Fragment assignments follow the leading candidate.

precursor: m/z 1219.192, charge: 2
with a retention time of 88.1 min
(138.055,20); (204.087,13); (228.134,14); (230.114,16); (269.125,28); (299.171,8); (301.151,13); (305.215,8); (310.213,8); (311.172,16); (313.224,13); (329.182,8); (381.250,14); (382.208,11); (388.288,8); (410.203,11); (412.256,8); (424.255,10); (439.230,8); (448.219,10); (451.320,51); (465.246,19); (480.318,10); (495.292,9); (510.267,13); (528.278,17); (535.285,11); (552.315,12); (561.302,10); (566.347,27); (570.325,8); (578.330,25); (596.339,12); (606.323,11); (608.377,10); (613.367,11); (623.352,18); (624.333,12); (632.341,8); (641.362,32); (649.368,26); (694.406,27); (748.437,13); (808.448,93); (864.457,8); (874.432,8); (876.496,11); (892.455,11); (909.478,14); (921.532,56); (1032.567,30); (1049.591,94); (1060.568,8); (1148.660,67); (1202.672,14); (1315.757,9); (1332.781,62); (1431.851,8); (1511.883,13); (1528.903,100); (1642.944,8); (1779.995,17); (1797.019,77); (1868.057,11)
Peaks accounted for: y1 at 451.320, y2 at 566.347, y3 at 694.406, y4 at 808.448, y5 at 921.532, y6 at 1049.591, y7 at 1148.660, y9 at 1332.781, y10 at 1431.851, y11 at 1528.903, y12 at 1642.944, y14 at 1797.019, y15 at 1868.057, b3 at 228.134, b6 at 570.325, b7 at 641.362, b10 at 909.478, y6-NH3 at 1032.567, y8-NH3 at 1202.672, y9-NH3 at 1315.757, y11-NH3 at 1511.883, y14-NH3 at 1779.995, b5-H2O at 424.255, b6-H2O at 552.315, b7-H2O at 623.352, b7-NH3 at 624.333, b10-NH3 at 892.455, a7 at 613.367, int. TQ at 230.114, int. PGN at 269.125, int. AVQ at 299.171, int. TQA at 301.151, int. PVL at 310.213, int. NPV at 311.172, int. GGLT at 329.182, int. PVLA at 381.250, int. LAVQ at 412.256, int. PGNPV at 465.246, int. PVLAV at 480.318, int. PGNPVL at 578.330, int. PVLAVQ at 608.377, tag ion at 305.215
Potential peptides: {"LGGLTQAPGNPVLAVQINQDK[+304.2071]": "95%"}
Chemical formula: C101[13C]7H182N28[15N]2O33; Intensity explained: 81%; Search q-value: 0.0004; Protein match: Splicing factor U2AF subunit (U2af2, F2Z3T9); Neutral mass: 2436.369 Da

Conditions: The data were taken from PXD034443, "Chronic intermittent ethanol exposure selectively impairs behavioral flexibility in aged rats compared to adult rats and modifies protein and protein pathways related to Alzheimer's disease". The sample derives from Rattus norvegicus. Proteolytic enzyme: trypsin. MS instrument: Q Exactive HF.